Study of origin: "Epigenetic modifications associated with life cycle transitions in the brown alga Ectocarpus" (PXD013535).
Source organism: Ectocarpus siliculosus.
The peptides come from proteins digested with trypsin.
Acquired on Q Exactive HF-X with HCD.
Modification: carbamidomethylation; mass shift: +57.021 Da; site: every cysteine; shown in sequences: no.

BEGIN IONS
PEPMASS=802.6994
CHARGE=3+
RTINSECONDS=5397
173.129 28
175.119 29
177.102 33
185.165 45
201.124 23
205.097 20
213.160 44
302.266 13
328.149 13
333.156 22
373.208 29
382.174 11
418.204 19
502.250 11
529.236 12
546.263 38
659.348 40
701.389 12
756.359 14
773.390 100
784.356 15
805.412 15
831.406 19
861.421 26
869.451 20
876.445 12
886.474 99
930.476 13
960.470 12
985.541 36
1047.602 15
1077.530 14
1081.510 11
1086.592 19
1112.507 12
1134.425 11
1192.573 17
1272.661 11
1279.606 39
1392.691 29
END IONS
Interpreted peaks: {"y(1) +R": 175.119, "y(3) +NE": 418.204, "y(4) +Q": 546.263, "y(5) +L": 659.348, "y(6) +N": 773.390, "y(7) +L": 886.474, "y(8) +V": 985.541, "y(9) +T": 1086.592, "y(10) +W": 1272.661, "b(2) +GF": 205.097, "b(3) +Q": 333.156, "b(9)": 1134.425, "y(4)-NH3": 529.236, "y(6)-NH3": 756.359, "y(7)-NH3": 869.451, "a(2)": 177.102, "int. TV-CO": 173.129, "int. VL-CO": 185.165, "int. TV": 201.124, "int. VL": 213.160}
Possible peptides:
1. GFQYDNM(+15.99)FDWTVLNLQNER 99%
Formula: C107H152N28O34S | Calculated mass: 2405.0746 Da | Precursor mass error: +0.7 ppm | Intensity explained: 66% | Bonds covered: 11 of 18 | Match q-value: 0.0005